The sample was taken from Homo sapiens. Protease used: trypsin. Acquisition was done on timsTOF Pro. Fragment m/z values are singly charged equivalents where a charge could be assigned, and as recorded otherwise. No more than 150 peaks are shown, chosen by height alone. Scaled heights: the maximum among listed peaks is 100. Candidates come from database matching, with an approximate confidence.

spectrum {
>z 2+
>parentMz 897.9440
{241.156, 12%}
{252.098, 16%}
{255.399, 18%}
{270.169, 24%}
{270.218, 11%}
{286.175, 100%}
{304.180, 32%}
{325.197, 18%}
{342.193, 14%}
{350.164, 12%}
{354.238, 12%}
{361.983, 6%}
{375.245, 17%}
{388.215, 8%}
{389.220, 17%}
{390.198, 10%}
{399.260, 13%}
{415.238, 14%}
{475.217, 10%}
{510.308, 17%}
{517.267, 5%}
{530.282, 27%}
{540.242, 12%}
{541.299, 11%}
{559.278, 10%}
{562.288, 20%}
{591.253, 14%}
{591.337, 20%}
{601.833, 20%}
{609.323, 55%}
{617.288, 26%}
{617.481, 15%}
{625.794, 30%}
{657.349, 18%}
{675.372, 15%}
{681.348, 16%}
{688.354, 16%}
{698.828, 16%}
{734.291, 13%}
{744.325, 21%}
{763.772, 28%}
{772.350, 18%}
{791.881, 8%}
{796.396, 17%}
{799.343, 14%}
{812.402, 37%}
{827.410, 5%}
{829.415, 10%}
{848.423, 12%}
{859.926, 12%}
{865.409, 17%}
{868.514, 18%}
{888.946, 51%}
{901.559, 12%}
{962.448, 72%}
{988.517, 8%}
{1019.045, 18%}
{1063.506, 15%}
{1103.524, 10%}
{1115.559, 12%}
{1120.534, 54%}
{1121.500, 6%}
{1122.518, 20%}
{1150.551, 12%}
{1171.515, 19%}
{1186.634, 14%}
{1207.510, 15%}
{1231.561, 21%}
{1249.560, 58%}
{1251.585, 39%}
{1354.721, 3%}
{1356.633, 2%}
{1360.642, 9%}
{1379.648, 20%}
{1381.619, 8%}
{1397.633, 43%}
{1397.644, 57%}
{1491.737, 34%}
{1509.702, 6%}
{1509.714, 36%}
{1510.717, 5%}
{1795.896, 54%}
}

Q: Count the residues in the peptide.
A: 15 residues.

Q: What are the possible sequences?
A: TALIFEGTDTHWTFR
How sure: secure, 99%

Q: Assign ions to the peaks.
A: 609.323 = y4 | 962.448 = y7 | 1063.506 = y8 | 1120.534 = y9 | 1249.560 = y10 | 698.828 = y11^2 | 1509.714 = y12 | 286.175 = b3 | 399.260 = b4 | 675.372 = b6 | 304.180 = y2-18 | 829.415 = y6-18 | 1231.561 = y10-18 | 657.349 = b6-18 | 888.946 = p-18^2 | 1510.717 = y12 M+1

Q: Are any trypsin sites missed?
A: There are none.

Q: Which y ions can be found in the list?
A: y4, y7, y8, y9, y10, y11 and y12.

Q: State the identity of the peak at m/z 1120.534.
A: m/z 1120.534 is labelled y9, which refers to the last 9 residues (GTDTHWTFR), charge 1+.